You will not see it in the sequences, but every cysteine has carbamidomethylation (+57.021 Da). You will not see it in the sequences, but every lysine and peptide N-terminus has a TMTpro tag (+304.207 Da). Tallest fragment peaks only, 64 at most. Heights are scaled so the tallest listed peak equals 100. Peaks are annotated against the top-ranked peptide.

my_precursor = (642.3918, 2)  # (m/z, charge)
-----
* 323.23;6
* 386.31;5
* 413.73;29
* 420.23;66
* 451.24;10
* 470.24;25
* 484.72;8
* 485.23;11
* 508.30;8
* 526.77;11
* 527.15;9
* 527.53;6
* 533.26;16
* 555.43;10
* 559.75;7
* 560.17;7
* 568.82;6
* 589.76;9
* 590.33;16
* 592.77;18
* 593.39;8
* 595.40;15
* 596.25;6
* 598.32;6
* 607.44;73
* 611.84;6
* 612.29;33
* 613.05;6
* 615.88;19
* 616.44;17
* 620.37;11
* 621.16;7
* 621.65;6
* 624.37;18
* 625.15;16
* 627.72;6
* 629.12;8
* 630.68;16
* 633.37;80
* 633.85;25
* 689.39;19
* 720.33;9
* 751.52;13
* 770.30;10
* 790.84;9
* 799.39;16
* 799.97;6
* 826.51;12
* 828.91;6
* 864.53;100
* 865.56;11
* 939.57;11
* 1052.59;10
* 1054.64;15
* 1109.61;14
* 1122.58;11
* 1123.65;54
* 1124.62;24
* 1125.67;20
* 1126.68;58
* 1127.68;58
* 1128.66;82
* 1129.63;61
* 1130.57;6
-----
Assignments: 413.73 -> b5++; 420.23 -> b1; 470.24 -> b6++; 526.77 -> b7++; 533.26 -> b2; 555.43 -> b8++; 590.33 -> b3; 595.40 -> y5; 596.25 -> y5 isotope; 633.37 -> precursor-H2O++; 689.39 -> b4; 751.52 -> y7; 826.51 -> b5; 864.53 -> y8; 865.56 -> y8 isotope; 939.57 -> b6; 1052.59 -> b7; 1109.61 -> b8
Sequence: DLGVHLLGR - high, 99%
Modified residues: only the fixed ones
Molecular formula: C51[13C]7H99N15[15N]2O15
Monoisotopic mass: 1282.7682 Da
Mass error: +0.7 ppm
Bonds covered: 8 of 8
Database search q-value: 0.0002
Organism: Streptomyces formicae
Order taken from the database: none

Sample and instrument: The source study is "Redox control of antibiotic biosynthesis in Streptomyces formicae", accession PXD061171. The specimen is from Streptomyces formicae. Experimental condition: material: whole-cell biomass; medium: SFM agar; time: 5 days growth. Cleaved with trypsin. Recorded with CID fragmentation (instrument: Orbitrap Eclipse). MS2 resolution: low (0.5 m/z tolerance).